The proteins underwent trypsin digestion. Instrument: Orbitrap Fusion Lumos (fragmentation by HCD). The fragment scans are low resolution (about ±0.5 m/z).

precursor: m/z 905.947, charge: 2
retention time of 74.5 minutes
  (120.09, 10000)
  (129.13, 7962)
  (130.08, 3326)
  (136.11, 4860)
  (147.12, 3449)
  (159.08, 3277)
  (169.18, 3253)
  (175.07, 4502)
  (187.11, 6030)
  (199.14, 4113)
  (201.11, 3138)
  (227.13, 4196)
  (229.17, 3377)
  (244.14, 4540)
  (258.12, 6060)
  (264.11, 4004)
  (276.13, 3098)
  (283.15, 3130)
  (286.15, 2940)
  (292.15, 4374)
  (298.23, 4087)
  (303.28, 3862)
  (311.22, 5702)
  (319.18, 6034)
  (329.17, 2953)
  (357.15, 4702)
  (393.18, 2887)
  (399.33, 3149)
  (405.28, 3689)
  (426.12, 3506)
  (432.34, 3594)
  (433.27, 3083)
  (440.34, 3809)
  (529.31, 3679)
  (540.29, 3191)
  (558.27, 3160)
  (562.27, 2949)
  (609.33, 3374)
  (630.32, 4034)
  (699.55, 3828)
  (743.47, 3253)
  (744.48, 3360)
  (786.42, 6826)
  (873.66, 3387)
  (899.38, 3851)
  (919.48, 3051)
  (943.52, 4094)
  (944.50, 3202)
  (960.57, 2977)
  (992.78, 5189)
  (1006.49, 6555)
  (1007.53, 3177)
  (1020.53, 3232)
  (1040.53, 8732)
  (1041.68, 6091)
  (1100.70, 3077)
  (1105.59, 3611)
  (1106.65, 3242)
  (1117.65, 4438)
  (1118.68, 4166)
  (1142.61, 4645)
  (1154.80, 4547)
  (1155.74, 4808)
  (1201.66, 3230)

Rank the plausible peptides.
#1 AGEVYSVVSFYDTFVK (99%)

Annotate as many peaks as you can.
| m/z | ion |
|---|---|
| 120.09 | immonium F |
| 129.13 | b2 |
| 136.11 | immonium Y |
| 147.12 | y1 |
| 258.12 | b3 |
| 329.17 | a4 |
| 357.15 | b4 |
| 393.18 | y3 |
| 609.33 | y5 |
| 919.48 | y7 |
| 1006.49 | y8 |
| 1007.53 | y8 M+1 |
| 1105.59 | y9 |

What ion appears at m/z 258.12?
m/z 258.12 is identified as b3, representing the first 3 residues (AGE), charge 1+.

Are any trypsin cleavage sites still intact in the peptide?
Missed sites: 0.